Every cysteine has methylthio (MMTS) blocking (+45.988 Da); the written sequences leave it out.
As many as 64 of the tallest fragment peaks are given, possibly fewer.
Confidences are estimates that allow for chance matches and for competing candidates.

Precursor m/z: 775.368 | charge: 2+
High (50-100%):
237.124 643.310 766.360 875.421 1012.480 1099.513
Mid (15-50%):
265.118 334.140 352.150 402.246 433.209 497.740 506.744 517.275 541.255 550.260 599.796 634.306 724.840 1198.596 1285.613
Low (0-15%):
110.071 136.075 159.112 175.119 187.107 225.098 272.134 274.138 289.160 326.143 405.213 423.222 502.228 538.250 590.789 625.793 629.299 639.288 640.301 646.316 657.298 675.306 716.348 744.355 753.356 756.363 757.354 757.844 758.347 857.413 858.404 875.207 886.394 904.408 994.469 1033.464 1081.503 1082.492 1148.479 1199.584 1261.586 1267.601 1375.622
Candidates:
#1 TYSVSHTQEDLNR - very high
PTMs: none
Cleavages seen: 11 of 12
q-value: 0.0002
Observed mass: 1548.721 Da
Residues whose order the peaks leave open: T7-Q8
Ion assignments: 1099.513 [y9] | 875.421 [y7] | 643.310 [y11^2] | 766.360 [prec-H2O^2] | 237.124 [a2] | 1012.480 [y8] | 1285.613 [y11] | 265.118 [b2] | 550.260 [y9^2] | 402.246 [y3] | 352.150 [b3] | 334.140 [b3-H2O] | 506.744 [y8^2] | 599.796 [y10^2] | 724.840 [y12^2] | 541.255 [y9-H2O^2] | 634.306 [y11-H2O^2] | 517.275 [y4] | 433.209 [b4-H2O] | 497.740 [y8-H2O^2] | 646.316 [y5] | 175.119 [y1] | 757.354 [y6-NH3] | 110.071 [imm H] | 1081.503 [y9-H2O] | 1148.479 [b10] | 657.298 [b6-H2O] | 675.306 [b6] | 758.347 [b7-H2O] | 225.098 [internal SH] | 187.107 [internal SV] | 1082.492 [y9-NH3] | 274.138 [internal SVS] | 994.469 [y8-H2O] | 289.160 [y2] | 159.112 [internal SV-CO] | 857.413 [y7-H2O] | 590.789 [y10-H2O^2] | 538.250 [b5] | 858.404 [y7-NH3] | 1267.601 [y11-H2O] | 272.134 [y2-NH3] | 1375.622 [b12] | 756.363 [y6-H2O] | 1033.464 [b9] | 904.408 [b8] | 326.143 [internal SHT] | 136.075 [imm Y]

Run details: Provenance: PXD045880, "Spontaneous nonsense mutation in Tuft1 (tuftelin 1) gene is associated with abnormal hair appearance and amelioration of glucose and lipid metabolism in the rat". The sample was taken from Rattus norvegicus. Experimental condition: strain: BXH6 recombinant inbred; material: liver; genotype: wild type. The protein sample was treated with trypsin for digestion. The instrument in this experiment was Orbitrap Exploris 480; ions were fragmented by HCD.